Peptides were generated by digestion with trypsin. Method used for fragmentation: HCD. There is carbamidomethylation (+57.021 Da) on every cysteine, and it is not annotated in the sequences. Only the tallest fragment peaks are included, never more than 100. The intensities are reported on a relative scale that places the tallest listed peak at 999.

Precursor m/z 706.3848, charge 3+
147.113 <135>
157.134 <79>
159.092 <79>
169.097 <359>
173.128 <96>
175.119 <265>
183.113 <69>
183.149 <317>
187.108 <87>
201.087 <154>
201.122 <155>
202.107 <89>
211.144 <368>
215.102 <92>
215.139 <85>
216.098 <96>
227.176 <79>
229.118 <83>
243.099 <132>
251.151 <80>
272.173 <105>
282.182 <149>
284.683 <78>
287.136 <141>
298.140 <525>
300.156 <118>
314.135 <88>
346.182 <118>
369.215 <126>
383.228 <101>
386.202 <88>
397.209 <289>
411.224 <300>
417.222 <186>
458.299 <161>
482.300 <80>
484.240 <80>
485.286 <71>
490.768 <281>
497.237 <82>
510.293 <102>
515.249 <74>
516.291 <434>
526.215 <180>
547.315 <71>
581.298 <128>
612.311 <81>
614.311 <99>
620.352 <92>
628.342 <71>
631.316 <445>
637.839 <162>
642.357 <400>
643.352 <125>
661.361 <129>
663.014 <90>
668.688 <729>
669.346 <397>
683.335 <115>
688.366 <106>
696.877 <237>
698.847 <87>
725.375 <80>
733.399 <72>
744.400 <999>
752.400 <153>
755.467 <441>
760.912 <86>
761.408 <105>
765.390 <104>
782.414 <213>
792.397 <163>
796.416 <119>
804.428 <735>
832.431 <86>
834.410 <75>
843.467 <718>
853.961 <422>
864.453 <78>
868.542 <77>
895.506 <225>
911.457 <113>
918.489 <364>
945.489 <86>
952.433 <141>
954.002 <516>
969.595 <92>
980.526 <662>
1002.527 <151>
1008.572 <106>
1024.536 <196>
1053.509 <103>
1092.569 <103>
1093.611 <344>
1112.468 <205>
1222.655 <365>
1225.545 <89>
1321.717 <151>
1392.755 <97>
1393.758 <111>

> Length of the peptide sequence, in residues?
The peptide has 20 residues.

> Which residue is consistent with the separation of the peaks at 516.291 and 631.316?
Gap 115.025: aspartate (D), residue mass 115.027.

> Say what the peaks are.
175.119 y1+ +R; 346.182 y3+ +GN; 417.222 y4+ +A; 516.291 y5+ +V; 631.316 y6+ +D; 744.400 y7+ +L; 843.467 y8+ +V; 980.526 y9+ +H; 490.768 y9++; 1093.611 y10+ +L; 547.315 y10++; 1222.655 y11+ +E; 1321.717 y12+ +V; 661.361 y12++; 1392.755 y13+ +A; 696.877 y13++; 760.912 y14++ +Q; 804.428 y15++ +S; 853.961 y16++ +V; 918.489 y17++ +E; 954.002 y18++ +A; 1002.527 y19++ +P; 668.688 y19+++; 211.144 b2+ +LP; 282.182 b3+ +A; 411.224 b4+ +E; 510.293 b5+ +V; 725.375 b7+ +SQ; 796.416 b8+ +A; 1024.536 b10+ +VE; 637.839 b12++ +LH; 688.366 y13-NH3++; 752.400 y14-NH3++; 945.489 y18-NH3++; 183.149 a2+; 383.228 a4+; 482.300 a5+; 169.097 internal PA; 187.108 internal VS; 201.087 internal AE; 201.122 internal EV-CO; 215.102 internal DV; 216.098 internal SQ; 229.118 internal EV; 251.151 internal LH; 287.136 internal SQA; 298.140 internal PAE; 300.156 internal AEV; 386.202 internal VSQA; 397.209 internal PAEV; 484.240 internal PAEVS; 761.408 y14++ isotope; 1393.758 y13+ isotope

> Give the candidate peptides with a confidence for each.
- LPAEVSQAVELHVLDVAGNR [99%]